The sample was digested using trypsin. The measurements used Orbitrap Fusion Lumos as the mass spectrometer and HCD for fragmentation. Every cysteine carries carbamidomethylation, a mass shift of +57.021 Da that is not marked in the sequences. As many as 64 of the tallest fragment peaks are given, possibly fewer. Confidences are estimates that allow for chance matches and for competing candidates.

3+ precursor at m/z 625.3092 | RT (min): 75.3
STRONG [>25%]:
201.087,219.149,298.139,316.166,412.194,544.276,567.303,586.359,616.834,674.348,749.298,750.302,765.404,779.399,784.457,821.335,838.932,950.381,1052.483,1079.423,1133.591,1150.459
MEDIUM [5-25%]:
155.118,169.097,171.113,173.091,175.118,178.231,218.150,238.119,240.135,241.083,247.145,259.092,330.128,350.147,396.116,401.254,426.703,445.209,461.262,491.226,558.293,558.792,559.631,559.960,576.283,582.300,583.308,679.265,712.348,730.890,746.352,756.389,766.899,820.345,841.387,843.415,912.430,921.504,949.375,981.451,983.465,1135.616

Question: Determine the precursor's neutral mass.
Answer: That works out to 1872.906 Da: (m/z − 1.00728) × 3.

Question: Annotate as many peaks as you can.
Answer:
218.150  y2 +AK
586.359  y6
784.457  y8 +PT
921.504  y9 +H
461.262  y9^2
1133.591  y11 +PD
567.303  y11^2
616.834  y12^2 +V
674.348  y13^2 +D
730.890  y14^2 +L
247.145  b2 +VF
558.293  y11-H2O^2
558.792  y11-NH3^2
765.404  y15-H3PO4^2
838.932  y16-H3PO4^2
316.166  b3-H3PO4
544.276  b5-H3PO4
219.149  a2
171.113  internal GL
350.147  internal PDH
396.116  internal S[Phospho]LD

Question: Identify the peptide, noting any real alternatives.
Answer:
1. VFS[Phospho]LDVPDHPTPTGLAK, probability 99%

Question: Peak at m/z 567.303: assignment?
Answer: m/z 567.303: y11^2, the last 11 residues (PDHPTPTGLAK), charge 2+.

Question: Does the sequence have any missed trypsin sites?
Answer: None were missed.

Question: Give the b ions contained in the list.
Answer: b2.

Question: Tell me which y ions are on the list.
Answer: y2, y6, y8, y9, y11, y12, y13 and y14.